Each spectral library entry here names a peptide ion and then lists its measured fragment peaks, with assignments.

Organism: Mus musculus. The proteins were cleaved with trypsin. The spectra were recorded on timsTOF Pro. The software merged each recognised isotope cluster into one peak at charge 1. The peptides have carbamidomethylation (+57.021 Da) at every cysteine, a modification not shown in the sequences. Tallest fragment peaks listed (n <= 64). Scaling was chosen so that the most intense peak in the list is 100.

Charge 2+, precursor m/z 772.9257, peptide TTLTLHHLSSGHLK
303.207 <4> / 341.218 <3> / 381.254 <5> / 398.253 <3> / 399.218 <5> b4-18
413.725 <3> / 430.236 <4> / 485.300 <2> / 503.240 <3> / 509.275 <5>
513.302 <3> / 564.813 <5> y10^2 / 566.326 <3> / 567.313 <3> / 591.292 <5>
605.342 <4> / 619.281 <3> / 621.336 <5> / 628.348 <3> y6 / 629.333 <2>
640.383 <3> / 641.786 <4> / 667.381 <5> b6 / 683.324 <6> / 685.867 <4>
700.393 <11> / 700.875 <6> / 723.918 <5> / 728.345 <10> / 741.419 <12> y7
742.295 <5> / 763.924 <20> parent-18^2 / 774.854 <14> / 774.941 <4> / 775.386 <5>
780.372 <3> / 801.365 <2> / 804.423 <5> b7 / 841.437 <2> / 870.423 <2>
878.486 <15> y8 / 880.480 <2> / 887.428 <3> / 889.443 <3> / 894.413 <7>
896.421 <1> / 928.491 <2> / 951.475 <4> / 970.478 <1> / 971.509 <1>
972.477 <4> / 987.563 <2> / 1015.360 <2> / 1015.538 <13> y9 / 1018.551 <3>
1037.602 <4> / 1055.559 <4> / 1149.598 <2> / 1150.618 <2> / 1235.131 <2>
1285.643 <11> b12 / 1287.636 <4> / 1342.742 <11> y12 / 1544.852 <100>
Estimated confidence: 99%

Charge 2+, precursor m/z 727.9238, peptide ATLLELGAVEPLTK
215.107 <10> / 258.139 <11> / 270.137 <14> / 286.179 <11> b3 / 288.154 <12>
314.169 <26> / 356.220 <21> internal-LLE / 372.189 <14> / 373.165 <10> / 400.254 <11>
412.252 <19> / 427.247 <13> / 434.173 <11> / 440.291 <24> y4-18 / 442.233 <17>
458.297 <62> y4 / 460.233 <11> / 493.268 <10> / 495.711 <12> / 499.282 <12>
500.307 <21> / 510.287 <11> b5-18 / 511.318 <10> / 547.318 <15> / 579.340 <11>
587.339 <14> y5 / 598.643 <10> / 605.807 <14> / 615.239 <10> / 657.350 <10>
660.405 <24> / 671.376 <10> / 678.388 <11> / 686.416 <12> y6 / 690.321 <14>
698.339 <10> / 714.705 <10> / 715.448 <16> / 720.422 <17> / 747.430 <36>
757.442 <19> y7 / 773.464 <15> / 796.452 <13> y8-18 / 806.286 <11> / 814.463 <100> y8
828.492 <10> / 834.475 <63> / 919.897 <13> / 927.545 <74> y9 / 929.547 <39>
933.531 <68> / 975.468 <11> / 1012.574 <12> / 1028.581 <11> / 1030.606 <17>
1031.587 <12> / 1046.624 <24> / 1056.591 <44> y10 / 1169.688 <10> y11 / 1170.678 <12>
1231.698 <28> / 1243.721 <11> / 1455.734 <15> / 1456.824 <21>
Estimated confidence: 99%

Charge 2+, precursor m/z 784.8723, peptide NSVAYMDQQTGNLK
257.133 <4> / 260.193 <9> y2 / 283.137 <10> b3-18 / 301.148 <32> b3 / 372.188 <26> b4
386.205 <5> y7-17^2 / 391.162 <4> / 431.264 <9> y4 / 449.203 <6> / 501.213 <5>
507.256 <8> a5 / 512.204 <4> / 517.234 <22> b5-18 / 532.309 <23> y5 / 535.245 <10> b5
570.226 <4> / 587.332 <5> / 594.269 <5> / 599.784 <5> / 625.299 <7>
626.220 <5> / 643.340 <6> y6-17 / 644.230 <7> / 644.354 <7> / 648.272 <7> b6-18
660.366 <25> y6 / 666.245 <5> / 667.263 <5> / 702.275 <4> / 710.325 <5>
712.357 <4> / 727.298 <6> / 729.406 <10> / 753.849 <9> / 763.372 <7>
770.404 <5> y7-18 / 771.398 <21> y7-17 / 777.344 <5> / 787.829 <5> / 788.428 <39> y7
835.355 <6> / 838.330 <4> / 886.442 <12> y8-17 / 903.458 <82> y8 / 905.455 <5>
1000.629 <6> / 1018.445 <7> / 1034.385 <9> / 1034.492 <100> y9 / 1105.425 <7>
1197.560 <93> y10 / 1212.499 <5> / 1219.472 <5> / 1231.426 <5> / 1268.599 <100> y11
1269.585 <11> / 1344.537 <5> / 1435.667 <6> / 1504.690 <7> / 1551.709 <7>
1551.841 <4> / 1567.700 <47> / 1569.844 <60> / 1571.673 <25>
Estimated confidence: 99%

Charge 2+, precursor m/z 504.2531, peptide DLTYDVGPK
223.152 <7> / 227.103 <8> / 301.185 <9> y3 / 308.151 <6> / 352.135 <11>
357.146 <10> / 362.091 <5> / 380.168 <7> / 383.190 <1> / 400.257 <6> y4
401.262 <9> / 410.281 <5> / 420.162 <7> / 441.272 <6> / 449.226 <6>
452.211 <9> / 456.720 <9> / 475.156 <8> / 476.224 <7> / 483.705 <9>
499.268 <7> / 515.279 <50> y5 / 517.275 <7> / 521.225 <6> / 522.176 <6>
531.256 <7> / 572.243 <8> / 574.252 <5> / 585.311 <10> / 589.221 <3>
591.248 <8> / 618.340 <8> / 620.412 <9> / 644.353 <7> / 648.406 <8>
650.347 <6> / 651.260 <6> / 659.296 <8> / 668.278 <7> / 678.343 <100> y6
684.357 <5> / 706.295 <5> / 711.281 <6> / 718.333 <4> / 730.439 <8>
735.377 <7> / 761.379 <10> y7-18 / 765.356 <6> / 775.432 <8> / 779.388 <45> y7
779.450 <9> / 780.433 <12> / 790.380 <4> / 790.418 <5> / 792.463 <4>
842.413 <5> / 863.312 <2> / 874.456 <4> y8-18 / 891.647 <3> / 913.474 <5>
919.561 <1> / 921.502 <5> / 945.533 <6> / 1055.639 <2>
Estimated confidence: 99%